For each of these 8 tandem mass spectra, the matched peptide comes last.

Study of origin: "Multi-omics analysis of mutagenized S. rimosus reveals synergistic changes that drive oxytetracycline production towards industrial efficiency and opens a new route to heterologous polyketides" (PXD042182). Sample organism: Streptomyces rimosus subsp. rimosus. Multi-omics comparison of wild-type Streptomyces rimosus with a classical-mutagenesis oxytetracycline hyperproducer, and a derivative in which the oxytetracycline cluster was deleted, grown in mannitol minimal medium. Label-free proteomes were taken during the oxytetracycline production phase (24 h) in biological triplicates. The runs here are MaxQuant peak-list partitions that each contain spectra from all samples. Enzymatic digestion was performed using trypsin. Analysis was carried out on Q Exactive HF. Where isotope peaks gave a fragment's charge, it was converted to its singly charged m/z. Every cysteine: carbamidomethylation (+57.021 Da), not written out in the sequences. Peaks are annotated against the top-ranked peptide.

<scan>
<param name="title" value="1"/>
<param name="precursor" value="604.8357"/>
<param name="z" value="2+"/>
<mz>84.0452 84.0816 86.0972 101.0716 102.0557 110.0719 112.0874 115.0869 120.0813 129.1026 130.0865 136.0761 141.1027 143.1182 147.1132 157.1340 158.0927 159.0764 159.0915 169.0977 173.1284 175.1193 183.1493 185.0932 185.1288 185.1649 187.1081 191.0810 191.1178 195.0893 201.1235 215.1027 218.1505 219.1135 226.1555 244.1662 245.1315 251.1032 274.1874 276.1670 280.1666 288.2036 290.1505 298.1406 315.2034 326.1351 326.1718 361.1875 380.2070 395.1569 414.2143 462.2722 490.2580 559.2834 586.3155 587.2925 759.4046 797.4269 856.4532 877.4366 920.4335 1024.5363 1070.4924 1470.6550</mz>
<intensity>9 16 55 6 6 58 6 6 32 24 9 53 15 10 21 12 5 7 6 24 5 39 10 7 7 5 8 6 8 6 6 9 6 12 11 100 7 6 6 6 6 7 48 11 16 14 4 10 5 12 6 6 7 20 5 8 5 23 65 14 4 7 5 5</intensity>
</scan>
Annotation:
86.0972: imm(L/I)
112.0874: imm(R-NH3)
157.1340: a2
158.0927: y1-NH3
175.1193: y1
185.1288: b2
290.1505: y2
361.1875: y3
380.2070: y7++
559.2834: y5
759.4046: y7
856.4532: y8
1024.5363: y10
Putative peptide: ALPAPSLPTADR (confidence 99%)

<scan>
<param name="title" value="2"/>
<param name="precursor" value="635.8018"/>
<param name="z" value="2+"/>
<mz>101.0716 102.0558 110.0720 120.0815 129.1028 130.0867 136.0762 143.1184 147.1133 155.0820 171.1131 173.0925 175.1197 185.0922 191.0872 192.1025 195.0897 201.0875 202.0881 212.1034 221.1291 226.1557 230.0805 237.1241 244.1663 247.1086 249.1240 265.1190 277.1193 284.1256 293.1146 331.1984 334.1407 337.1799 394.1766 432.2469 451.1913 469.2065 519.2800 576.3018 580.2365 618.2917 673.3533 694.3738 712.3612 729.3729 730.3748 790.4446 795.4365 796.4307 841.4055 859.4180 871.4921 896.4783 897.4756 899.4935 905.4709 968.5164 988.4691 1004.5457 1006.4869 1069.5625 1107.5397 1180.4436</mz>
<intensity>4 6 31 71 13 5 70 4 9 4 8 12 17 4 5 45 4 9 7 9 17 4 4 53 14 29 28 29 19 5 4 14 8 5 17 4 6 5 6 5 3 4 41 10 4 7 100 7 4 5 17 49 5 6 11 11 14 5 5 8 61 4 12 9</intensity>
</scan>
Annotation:
102.0558: imm(E)
120.0815: imm(F)
129.1028: y1-H2O
130.0867: y1-NH3
136.0762: imm(Y)
147.1133: y1
155.0820: GP internal
185.0922: SP internal
212.1034: GPG internal
221.1291: TF-CO internal
226.1557: y2-H2O
237.1241: a2
244.1663: y2
247.1086: b2-H2O
249.1240: TF internal
265.1190: b2
277.1193: FE internal
284.1256: EGP internal
331.1984: y3
334.1407: FEG internal
337.1799: y7++
394.1766: b3-H2O
432.2469: y4
519.2800: y5
576.3018: y6
580.2365: b5-H2O
673.3533: y7
712.3612: y8-H2O
730.3748: y8
841.4055: y9-H2O
859.4180: y9
988.4691: y10-H2O
1006.4869: y10
1107.5397: y11
Putative peptide: YTFEGPGSTSPK (confidence 99%)

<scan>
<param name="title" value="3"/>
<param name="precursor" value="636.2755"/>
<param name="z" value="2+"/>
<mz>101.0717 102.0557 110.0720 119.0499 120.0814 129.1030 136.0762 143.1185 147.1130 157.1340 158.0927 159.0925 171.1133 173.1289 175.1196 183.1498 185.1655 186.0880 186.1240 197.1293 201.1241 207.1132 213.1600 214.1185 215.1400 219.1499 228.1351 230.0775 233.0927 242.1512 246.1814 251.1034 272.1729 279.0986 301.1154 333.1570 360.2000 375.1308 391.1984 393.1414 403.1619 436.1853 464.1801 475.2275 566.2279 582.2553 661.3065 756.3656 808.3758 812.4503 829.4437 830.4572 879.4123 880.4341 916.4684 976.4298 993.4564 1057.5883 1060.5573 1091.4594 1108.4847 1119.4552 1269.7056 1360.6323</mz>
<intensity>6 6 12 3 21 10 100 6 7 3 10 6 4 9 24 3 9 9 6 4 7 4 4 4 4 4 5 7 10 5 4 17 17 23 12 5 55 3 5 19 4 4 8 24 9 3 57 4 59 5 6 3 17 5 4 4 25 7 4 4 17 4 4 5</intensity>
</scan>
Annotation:
101.0717: imm(Q)
120.0814: imm(F)
136.0762: imm(Y)
158.0927: y1-NH3
159.0925: imm(W)
175.1196: y1
186.0880: NA internal
230.0775: DN internal
251.1034: a2
279.0986: b2
301.1154: DNA internal
333.1570: NAF internal
360.2000: y3
375.1308: b3-H2O
393.1414: b3
436.1853: a4
464.1801: b4
475.2275: y4
661.3065: y5
808.3758: y6
879.4123: y7
976.4298: y8-NH3
993.4564: y8
1091.4594: y9-NH3
1108.4847: y9
Putative peptide: YDNAFWDGQR (confidence 99%)

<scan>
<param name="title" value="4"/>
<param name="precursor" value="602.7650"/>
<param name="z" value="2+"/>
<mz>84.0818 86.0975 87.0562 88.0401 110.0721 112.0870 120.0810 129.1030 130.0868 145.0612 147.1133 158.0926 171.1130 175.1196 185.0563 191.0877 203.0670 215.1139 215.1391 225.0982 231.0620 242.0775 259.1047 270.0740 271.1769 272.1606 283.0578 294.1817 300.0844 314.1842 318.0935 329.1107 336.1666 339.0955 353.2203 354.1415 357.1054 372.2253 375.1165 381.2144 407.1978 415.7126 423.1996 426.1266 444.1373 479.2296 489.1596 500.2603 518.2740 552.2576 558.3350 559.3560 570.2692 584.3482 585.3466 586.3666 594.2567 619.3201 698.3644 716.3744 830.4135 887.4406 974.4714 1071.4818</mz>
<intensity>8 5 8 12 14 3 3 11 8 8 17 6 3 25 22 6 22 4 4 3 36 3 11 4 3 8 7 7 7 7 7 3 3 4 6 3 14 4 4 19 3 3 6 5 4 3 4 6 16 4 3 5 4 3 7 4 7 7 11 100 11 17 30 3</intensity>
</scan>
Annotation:
84.0818: imm(K-NH3)
87.0562: imm(N)
88.0401: a1
110.0721: imm(H)
120.0810: imm(F)
129.1030: y1-H2O
130.0868: y1-NH3
145.0612: SG internal
147.1133: y1
203.0670: a2
225.0982: HS internal
231.0620: b2
259.1047: SGN internal
294.1817: y2
300.0844: b3-H2O
318.0935: b3
336.1666: PTH internal
357.1054: b4-H2O
375.1165: b4
381.2144: y3
407.1978: y7-NH3++
415.7126: y7++
423.1996: PTHS internal
479.2296: y9-NH3++
489.1596: b5
500.2603: y4-H2O
518.2740: y4
570.2692: PTHSF internal
594.2567: precursor-NH3++
619.3201: y5
698.3644: y6-H2O
716.3744: y6
830.4135: y7
887.4406: y8
974.4714: y9
1071.4818: y10-H2O
Putative peptide: DDSGNPTHSFK (confidence 99%)

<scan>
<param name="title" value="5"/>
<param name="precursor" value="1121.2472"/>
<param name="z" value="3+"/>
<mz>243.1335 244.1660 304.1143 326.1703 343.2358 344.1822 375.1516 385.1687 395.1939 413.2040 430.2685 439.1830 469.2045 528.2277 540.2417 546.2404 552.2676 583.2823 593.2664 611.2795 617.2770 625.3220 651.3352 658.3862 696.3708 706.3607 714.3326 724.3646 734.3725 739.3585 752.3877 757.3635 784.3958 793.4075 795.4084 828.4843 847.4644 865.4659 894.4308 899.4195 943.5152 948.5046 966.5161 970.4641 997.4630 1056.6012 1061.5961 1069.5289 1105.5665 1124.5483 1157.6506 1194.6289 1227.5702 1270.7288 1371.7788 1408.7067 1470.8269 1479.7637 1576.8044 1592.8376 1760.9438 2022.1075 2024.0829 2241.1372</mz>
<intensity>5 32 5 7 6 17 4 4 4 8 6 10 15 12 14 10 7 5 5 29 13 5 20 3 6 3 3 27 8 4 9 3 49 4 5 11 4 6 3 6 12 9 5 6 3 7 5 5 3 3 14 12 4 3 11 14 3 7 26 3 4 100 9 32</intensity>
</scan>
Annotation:
243.1335: b2
244.1660: y2
304.1143: TSD internal
326.1703: b3-H2O
343.2358: y3
344.1822: b3
375.1516: TSDA internal
413.2040: b4-H2O
430.2685: y4
439.1830: PPED internal
469.2045: PAGGGE internal
528.2277: b5-H2O
546.2404: b5
552.2676: PPEDL internal
617.2770: b6
651.3352: PPEDLV internal
658.3862: y6
714.3326: b7
828.4843: y8
899.4195: b10
943.5152: y9
1056.6012: y10
1157.6506: y11
1227.5702: b14
1270.7288: y12
1371.7788: y13
1470.8269: y14
2022.1075: y19
Putative peptide: (+42.01)-TVTSDAPAGGGEAAIPPEDLVTLTIDGIDISVPK (confidence 99%)

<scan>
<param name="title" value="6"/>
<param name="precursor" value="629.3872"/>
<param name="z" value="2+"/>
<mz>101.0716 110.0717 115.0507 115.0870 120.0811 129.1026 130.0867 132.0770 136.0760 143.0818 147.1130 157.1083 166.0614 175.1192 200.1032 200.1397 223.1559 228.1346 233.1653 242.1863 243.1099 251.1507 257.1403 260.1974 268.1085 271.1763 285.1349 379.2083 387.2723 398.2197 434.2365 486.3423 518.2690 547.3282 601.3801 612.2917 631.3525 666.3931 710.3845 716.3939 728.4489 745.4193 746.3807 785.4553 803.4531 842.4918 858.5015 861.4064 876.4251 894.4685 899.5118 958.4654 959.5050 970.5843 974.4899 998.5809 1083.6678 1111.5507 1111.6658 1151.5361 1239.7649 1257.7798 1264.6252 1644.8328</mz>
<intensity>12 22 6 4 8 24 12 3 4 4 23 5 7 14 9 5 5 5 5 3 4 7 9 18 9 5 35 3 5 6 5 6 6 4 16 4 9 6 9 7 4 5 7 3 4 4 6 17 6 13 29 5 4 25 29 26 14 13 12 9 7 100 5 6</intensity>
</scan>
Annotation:
129.1026: y1-H2O
130.0867: y1-NH3
136.0760: imm(Y)
147.1130: y1
242.1863: y2-H2O
260.1974: y2
547.3282: b11-H2O++
728.4489: b6
842.4918: b8
899.5118: b9
970.5843: a10
998.5809: b10
1083.6678: a11
1111.6658: b11
Putative peptide: RPVLYVGGGVLK (confidence 99%)

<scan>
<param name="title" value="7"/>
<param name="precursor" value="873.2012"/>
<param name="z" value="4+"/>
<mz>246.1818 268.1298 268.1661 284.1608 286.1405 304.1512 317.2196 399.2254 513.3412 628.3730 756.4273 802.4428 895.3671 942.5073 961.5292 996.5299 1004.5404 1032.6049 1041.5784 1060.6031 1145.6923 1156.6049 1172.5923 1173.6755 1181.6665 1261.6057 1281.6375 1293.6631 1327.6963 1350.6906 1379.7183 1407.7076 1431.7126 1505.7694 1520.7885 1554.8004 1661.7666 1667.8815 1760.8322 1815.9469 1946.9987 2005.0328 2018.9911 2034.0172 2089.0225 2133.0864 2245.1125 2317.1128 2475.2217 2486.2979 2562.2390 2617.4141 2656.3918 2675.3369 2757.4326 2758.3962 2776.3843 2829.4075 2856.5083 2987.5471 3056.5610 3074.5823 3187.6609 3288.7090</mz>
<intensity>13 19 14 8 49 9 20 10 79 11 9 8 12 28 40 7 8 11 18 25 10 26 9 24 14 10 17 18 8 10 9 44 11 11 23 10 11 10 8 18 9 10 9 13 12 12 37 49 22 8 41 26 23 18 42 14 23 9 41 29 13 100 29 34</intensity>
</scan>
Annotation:
802.4428: y6
961.5292: b8
1032.6049: a9
1060.6031: b9
1145.6923: a10
1173.6755: b10
1261.6057: y10
1431.7126: y12
1661.7666: y14
1760.8322: y15
2089.0225: y19
2317.1128: y21
Putative peptide: YVRPIAFNVLPMAGSIVDDGLNETDEEQKLR (confidence 90%)

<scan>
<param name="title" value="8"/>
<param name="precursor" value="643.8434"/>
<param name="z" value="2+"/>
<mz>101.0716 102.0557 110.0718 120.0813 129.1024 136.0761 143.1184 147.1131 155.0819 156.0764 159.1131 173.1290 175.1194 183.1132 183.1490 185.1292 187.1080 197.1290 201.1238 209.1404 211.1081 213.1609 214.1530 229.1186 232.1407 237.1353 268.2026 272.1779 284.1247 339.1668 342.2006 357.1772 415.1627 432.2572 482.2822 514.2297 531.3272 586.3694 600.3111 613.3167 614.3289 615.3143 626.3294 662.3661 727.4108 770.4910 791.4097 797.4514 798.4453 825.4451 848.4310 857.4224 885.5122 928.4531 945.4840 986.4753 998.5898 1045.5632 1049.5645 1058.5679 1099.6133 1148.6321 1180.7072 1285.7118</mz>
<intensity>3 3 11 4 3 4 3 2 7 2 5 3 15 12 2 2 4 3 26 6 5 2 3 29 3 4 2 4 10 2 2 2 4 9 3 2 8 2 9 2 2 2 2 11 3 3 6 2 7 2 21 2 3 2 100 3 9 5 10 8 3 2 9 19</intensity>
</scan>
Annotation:
102.0557: a1
155.0819: PG internal
175.1194: y1
201.1238: a2
211.1081: b2-H2O
213.1609: VL internal
229.1186: b2
232.1407: y2
284.1247: PGE internal
342.2006: b3
415.1627: PGEM internal
432.2572: y4
531.3272: y5
662.3661: y6
791.4097: y7
848.4310: y8
928.4531: y9-NH3
945.4840: y9
1058.5679: y10
Putative peptide: EVLPGEMVTVGR (confidence 99%)